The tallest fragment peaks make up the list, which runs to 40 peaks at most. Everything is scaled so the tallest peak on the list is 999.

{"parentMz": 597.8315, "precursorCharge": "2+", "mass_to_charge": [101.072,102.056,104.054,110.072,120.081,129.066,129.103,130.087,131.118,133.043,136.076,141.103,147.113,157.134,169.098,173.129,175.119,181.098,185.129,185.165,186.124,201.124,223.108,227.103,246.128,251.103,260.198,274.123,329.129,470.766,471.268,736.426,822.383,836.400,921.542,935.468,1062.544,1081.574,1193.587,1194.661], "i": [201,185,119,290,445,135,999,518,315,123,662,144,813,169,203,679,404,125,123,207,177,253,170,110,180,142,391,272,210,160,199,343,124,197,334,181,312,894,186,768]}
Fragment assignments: 102.056 (E immonium); 120.081 (F immonium); 129.103 (y1-18); 130.087 (y1-17); 133.043 (C(cam) immonium); 147.113 (y1); 246.128 (a2); 260.198 (y2); 274.123 (b2); 736.426 (y6); 836.400 (b6); 921.542 (y7); 935.468 (b7); 1081.574 (y8); 1194.661 (p)
Proposed peptide: IC[Carbamidomethyl]K[Carbamidomethyl]FTEVLK
Match confidence: 0.90
Calculated monoisotopic mass: 1193.6478 Da; Bond coverage: 6 of 8; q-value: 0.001; Residues the ladder does not order: F4-E6

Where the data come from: This sample is of Mus musculus origin. Enzyme: trypsin. Acquisition instrument: Q Exactive HF. Fragment m/z values are singly charged equivalents where a charge could be assigned, and as recorded otherwise.